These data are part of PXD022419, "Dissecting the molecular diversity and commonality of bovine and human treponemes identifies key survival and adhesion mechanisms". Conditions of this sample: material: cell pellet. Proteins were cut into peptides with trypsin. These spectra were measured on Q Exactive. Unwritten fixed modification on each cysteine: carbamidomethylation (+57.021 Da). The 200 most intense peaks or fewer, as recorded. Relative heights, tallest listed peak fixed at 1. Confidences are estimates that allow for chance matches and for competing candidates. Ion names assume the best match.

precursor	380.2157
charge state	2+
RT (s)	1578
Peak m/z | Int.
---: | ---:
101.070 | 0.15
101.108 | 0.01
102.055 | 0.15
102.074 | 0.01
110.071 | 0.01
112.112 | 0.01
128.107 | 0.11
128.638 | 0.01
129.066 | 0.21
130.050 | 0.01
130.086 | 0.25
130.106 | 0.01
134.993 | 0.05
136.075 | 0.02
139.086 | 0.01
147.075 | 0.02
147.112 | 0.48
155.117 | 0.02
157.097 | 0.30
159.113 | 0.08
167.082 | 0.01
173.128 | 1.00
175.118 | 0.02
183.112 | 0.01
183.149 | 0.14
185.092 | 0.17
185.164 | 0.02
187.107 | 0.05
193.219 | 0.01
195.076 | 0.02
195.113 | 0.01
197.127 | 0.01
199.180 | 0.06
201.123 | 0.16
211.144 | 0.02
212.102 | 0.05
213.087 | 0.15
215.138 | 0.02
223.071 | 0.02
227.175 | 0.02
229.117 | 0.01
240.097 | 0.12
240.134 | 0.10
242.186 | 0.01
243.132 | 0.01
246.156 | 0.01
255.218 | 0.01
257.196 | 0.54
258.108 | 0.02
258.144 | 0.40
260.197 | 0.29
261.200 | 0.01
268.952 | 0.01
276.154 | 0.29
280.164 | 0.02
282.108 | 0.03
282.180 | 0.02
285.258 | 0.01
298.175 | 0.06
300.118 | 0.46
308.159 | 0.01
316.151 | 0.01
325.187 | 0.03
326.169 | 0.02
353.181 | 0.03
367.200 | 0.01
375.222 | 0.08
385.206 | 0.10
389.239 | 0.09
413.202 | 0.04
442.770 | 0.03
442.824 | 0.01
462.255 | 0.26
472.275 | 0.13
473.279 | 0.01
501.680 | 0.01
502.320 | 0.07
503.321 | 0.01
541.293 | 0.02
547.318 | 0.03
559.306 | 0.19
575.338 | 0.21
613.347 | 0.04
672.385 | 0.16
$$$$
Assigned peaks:
ion	m/z
y_1	147.112
y_2	276.154
y_3	375.222
y_4	462.255
y_5	575.338
y_6	672.385
b_2	185.092
b_3	298.175
b_4	385.206
y_1-NH3	130.086
y_2-H2O	258.144
b_2-H2O	167.082
b_3-H2O	280.164
b_4-H2O	367.200
a_2	157.097
SVE internal	316.151
K immonium	101.108
E immonium	102.055
Suggested sequence: SPISVEK [99%]
PTMs: none; Elemental formula: C33H58N8O12; Mass error: -0.8 ppm; Share of listed intensity explained: 38%; Bonds covered: 6 of 6; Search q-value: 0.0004; Observed mass: 758.417 Da; Residues the ladder does not order: none